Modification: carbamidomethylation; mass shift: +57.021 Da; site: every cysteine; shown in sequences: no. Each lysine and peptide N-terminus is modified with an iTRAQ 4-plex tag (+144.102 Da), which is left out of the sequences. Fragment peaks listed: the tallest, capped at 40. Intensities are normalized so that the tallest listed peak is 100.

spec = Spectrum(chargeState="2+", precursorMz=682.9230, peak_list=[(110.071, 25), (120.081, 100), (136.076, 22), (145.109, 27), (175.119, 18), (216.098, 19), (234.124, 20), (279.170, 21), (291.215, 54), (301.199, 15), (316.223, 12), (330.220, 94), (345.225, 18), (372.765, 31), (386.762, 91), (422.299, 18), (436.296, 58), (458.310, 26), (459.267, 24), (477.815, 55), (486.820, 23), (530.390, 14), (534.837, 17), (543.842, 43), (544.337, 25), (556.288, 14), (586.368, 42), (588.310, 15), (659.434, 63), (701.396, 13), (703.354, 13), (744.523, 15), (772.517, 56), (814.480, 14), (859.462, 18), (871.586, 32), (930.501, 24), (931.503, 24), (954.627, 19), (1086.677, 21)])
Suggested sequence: LKEIVTNFL, 0.99
PTMs: only the fixed ones | Monoisotopic mass: 1363.8319 Da | Precursor error: -0.3 ppm | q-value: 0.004 | Neutral mass: 1363.831 Da
Ions assigned: 120.081 imm. F; 145.109 cleaved tag; 216.098 int TN; 279.170 y2; 386.762 b4(2+); 436.296 b5(2+); 477.815 b6-H2O(2+); 486.820 b6(2+); 530.390 b2; 534.837 b7-H2O(2+); 543.842 b7(2+); 659.434 b3; 744.523 a4; 772.517 b4; 871.586 b5; 954.627 b6-H2O; 1086.677 b7

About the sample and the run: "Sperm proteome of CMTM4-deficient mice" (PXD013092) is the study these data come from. Taxon: Mus musculus. Sample conditions: material: sperm; itraq mix: Cmtm4 knockout and wild type. Digestion protease: trypsin. Spectra were acquired on Q Exactive.